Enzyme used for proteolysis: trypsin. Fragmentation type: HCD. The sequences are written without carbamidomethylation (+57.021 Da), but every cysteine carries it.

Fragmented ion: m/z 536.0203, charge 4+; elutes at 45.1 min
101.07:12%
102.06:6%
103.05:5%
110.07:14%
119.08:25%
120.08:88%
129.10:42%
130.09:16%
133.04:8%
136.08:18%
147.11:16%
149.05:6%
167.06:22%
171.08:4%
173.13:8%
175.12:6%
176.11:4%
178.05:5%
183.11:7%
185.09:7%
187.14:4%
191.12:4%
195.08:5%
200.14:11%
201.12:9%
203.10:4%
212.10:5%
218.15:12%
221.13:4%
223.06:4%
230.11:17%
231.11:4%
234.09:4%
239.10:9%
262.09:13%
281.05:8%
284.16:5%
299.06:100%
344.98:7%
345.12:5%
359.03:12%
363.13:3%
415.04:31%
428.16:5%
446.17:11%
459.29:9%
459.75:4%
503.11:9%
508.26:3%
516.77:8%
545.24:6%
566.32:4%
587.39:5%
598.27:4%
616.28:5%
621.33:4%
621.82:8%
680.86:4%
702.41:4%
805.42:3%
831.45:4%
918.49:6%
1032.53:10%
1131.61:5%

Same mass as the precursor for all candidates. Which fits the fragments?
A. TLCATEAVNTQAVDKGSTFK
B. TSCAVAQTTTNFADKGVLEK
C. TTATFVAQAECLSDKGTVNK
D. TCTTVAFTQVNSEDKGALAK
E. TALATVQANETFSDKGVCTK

It's D: TCTTVAFTQVNSEDKGALAK.

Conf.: 0.99
Assignments: 101.07 -> imm. Q | 102.06 -> imm. E | 120.08 -> imm. F | 129.10 -> y1-H2O | 130.09 -> y1-NH3 | 133.04 -> imm. C(cam) | 147.11 -> y1 | 200.14 -> y2-H2O | 201.12 -> y2-NH3 | 218.15 -> y2 | 234.09 -> a2 | 262.09 -> b2 | 345.12 -> b3-H2O | 363.13 -> b3 | 446.17 -> b4-H2O | 459.29 -> y5 | 459.75 -> y9^2 | 508.26 -> y10-NH3^2 | 516.77 -> y10^2 | 545.24 -> b5-H2O | 587.39 -> y6 | 616.28 -> b6-H2O | 621.33 -> y12-H2O^2 | 621.82 -> y12-NH3^2 | 680.86 -> y13^2 | 702.41 -> y7 | 831.45 -> y8 | 918.49 -> y9 | 1032.53 -> y10 | 1131.61 -> y11